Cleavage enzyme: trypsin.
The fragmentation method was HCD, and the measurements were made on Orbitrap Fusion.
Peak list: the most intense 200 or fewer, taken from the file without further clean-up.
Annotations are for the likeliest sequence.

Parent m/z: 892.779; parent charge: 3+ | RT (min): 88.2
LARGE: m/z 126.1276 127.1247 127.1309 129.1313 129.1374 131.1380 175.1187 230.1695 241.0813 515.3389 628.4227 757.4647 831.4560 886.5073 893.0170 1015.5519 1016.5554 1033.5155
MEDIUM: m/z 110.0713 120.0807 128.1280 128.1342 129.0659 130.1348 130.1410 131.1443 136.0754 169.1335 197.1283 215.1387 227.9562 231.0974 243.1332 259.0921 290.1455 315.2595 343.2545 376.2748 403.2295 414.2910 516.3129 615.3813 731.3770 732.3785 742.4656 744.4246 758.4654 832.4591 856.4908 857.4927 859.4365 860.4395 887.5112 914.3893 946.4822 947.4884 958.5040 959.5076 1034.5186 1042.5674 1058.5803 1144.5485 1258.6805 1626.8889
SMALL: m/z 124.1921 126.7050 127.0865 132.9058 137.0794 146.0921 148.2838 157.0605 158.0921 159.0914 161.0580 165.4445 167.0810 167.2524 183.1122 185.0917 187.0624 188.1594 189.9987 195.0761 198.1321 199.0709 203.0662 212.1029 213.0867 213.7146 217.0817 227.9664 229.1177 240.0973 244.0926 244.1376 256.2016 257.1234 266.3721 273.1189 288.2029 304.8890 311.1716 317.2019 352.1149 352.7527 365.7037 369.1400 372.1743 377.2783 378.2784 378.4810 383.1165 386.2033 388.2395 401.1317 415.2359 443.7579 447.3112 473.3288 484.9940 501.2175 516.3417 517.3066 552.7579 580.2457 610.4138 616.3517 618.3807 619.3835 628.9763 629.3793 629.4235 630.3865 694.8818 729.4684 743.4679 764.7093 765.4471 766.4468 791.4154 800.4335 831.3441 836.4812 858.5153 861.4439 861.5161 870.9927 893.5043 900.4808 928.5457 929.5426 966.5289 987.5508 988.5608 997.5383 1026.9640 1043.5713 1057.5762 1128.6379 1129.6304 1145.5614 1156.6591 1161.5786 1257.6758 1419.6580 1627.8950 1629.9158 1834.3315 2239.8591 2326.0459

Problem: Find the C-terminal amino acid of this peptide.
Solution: R = arginine.

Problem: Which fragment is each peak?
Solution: 126.1276 [tag reporter], 127.1247 [tag reporter], 127.1309 [tag reporter], 128.1280 [tag reporter], 128.1342 [tag reporter], 129.1313 [tag reporter], 129.1374 [tag reporter], 130.1348 [tag reporter], 130.1410 [tag reporter], 131.1380 [tag reporter], 131.1443 [tag reporter], 158.0921 [y1-NH3], 175.1187 [y1], 197.1283 [internal-TL-H2O], 199.0709 [internal-SE-H2O], 203.0662 [internal-SN(+0.98)], 215.1387 [internal-TL], 217.0817 [internal-SE], 229.1177 [internal-EV], 230.1695 [cleaved tag], 231.0974 [internal-EE-CO], 241.0813 [internal-EE-H2O], 243.1332 [internal-LE], 244.1376 [internal-LE M+1], 259.0921 [internal-EE], 273.1189 [y2-NH3], 290.1455 [y2], 315.2595 [a1], 343.2545 [b1], 372.1743 [internal-LEE], 386.2033 [y3-NH3], 403.2295 [y3], 414.2910 [b2], 501.2175 [internal-LEEE], 515.3389 [b3], 516.3129 [y4], 516.3417 [b3 M+1], 610.4138 [b4-H2O], 615.3813 [y5], 628.4227 [b4], 629.4235 [b4 M+1], 729.4684 [a5], 744.4246 [y6], 757.4647 [b5], 758.4654 [b5 M+1], 831.4560 [y7], 832.4591 [y7 M+1], 858.5153 [a6], 886.5073 [b6], 887.5112 [b6 M+1], 946.4822 [y8], 947.4884 [y8 M+1], 987.5508 [a7], 988.5608 [a7 M+1], 997.5383 [b7-H2O], 1015.5519 [b7], 1016.5554 [b7 M+1], 1033.5155 [y9], 1034.5186 [y9 M+1], 1128.6379 [b8], 1144.5485 [y10-NH3], 1145.5614 [y10-NH3 M+1], 1161.5786 [y10], 1257.6758 [b9], 1258.6805 [b9 M+1], 1419.6580 [y12]

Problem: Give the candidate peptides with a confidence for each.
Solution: (+229.16)-IATLEEELEEEQSN(+0.98)SEVLLDR (prob. 99%)

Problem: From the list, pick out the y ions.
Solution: y1, y2, y3, y4, y5, y6, y7, y8, y9, y10 and y12.

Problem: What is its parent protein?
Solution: Myosin heavy chain, non-muscle (zip, Q99323), residues 1822 to 1842; the same sequence is also encoded elsewhere (other genes: 1).